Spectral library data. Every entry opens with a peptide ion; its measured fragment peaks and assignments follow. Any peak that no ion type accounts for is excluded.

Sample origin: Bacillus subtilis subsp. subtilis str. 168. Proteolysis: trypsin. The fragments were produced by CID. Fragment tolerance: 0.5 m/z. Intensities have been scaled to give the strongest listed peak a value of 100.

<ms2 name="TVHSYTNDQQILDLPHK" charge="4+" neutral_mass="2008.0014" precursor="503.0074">
<moz>381.33 441.05 459.58 482.55 494.46 546.62 587.98 603.98 609.22 610.31 660.87 689.31 711.65 722.48 723.46</moz>
<rel>6 13 11 12 100 14 15 49 17 4 20 4 8 10 4</rel>
<assignment>"y3" "y11+++" "b8++" "y8++" "y4" "y9++" "b10++" "y10++" "y5" "y5 isotope" "y11++" "b6" "y12++" "y6" "y6 isotope"</assignment>
</ms2>
Confidence: 0.99

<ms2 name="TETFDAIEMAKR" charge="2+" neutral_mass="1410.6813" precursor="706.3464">
<moz>231.06 303.17 314.10 332.13 374.33 467.29 488.22 505.33 591.50 594.42 634.34 635.40 656.11 665.41 697.45 747.46 748.47 760.44 818.52 819.63 933.52 934.58 1080.64 1081.73 1181.66 1182.68</moz>
<rel>8 5 8 7 7 7 8 25 100 10 53 17 10 7 47 40 8 8 52 19 45 21 22 13 27 11</rel>
<assignment>"b2" "y2" "b3-H2O" "b3" "y3" "y8++" "y4-NH3" "y4" "y10++" "b5" "y5" "y5 isotope" "y11++" "b6" "precursor-H2O++" "y6" "y6 isotope" "b7-H2O" "y7" "y7 isotope" "y8" "y8 isotope" "y9" "y9 isotope" "y10" "y10 isotope"</assignment>
</ms2>
Confidence: 0.99

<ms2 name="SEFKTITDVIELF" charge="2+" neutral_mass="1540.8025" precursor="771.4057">
<moz>279.20 632.33 688.90 807.55 836.54 922.63 1021.68 1134.78 1263.83</moz>
<rel>11 100 66 16 8 13 41 57 76</rel>
<assignment>"y2" "b11++" "b12++" "b7" "y7" "b8" "b9" "b10" "b11"</assignment>
</ms2>
Confidence: 0.99